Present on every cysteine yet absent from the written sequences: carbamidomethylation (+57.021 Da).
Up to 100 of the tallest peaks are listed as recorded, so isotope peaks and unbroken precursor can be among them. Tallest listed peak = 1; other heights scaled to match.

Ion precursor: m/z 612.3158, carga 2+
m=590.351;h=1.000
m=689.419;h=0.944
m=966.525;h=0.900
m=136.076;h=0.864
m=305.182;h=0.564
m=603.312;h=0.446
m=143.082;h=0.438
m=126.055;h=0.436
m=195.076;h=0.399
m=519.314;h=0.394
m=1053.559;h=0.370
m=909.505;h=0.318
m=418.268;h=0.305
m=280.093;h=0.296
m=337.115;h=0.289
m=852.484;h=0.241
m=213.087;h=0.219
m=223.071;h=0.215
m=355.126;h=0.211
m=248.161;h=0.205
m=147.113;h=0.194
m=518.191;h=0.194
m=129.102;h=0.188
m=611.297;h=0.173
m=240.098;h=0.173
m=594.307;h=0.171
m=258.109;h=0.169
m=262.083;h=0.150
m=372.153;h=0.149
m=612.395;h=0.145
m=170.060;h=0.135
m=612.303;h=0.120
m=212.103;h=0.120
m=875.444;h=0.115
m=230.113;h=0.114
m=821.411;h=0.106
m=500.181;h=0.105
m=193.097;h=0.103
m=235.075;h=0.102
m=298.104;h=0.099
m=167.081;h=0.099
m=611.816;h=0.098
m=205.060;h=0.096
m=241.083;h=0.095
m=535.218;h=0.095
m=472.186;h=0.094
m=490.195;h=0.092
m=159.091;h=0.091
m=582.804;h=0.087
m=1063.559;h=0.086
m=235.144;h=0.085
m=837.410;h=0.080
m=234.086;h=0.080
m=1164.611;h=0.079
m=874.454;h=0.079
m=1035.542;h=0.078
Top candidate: [Acetyl]-QSGGYVATIGTK
Conf.: almost certain, 99%
Mass error: -1.9 ppm
Explained intensity: 66%
Species: Homo sapiens
Precursor neutral mass: 1222.617 Da
Marked peaks:
590.351,y6
689.419,y7
966.525,y10
136.076,immonium Y
305.182,y3
603.312,p-H2O(2+)
143.082,a1
519.314,y5
1053.559,y11
909.505,y9
418.268,y4
852.484,y8
355.126,b4-NH3
248.161,y2
147.113,y1
518.191,b5-NH3
129.102,y1-H2O
240.098,b2-H2O
258.109,b2
372.153,b4
230.113,a2
298.104,b3-NH3
241.083,b2-NH3
535.218,b5
1035.542,y11-H2O

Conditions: Sample: Homo sapiens. Enzymatic digestion was performed using trypsin. Fragmentation by HCD.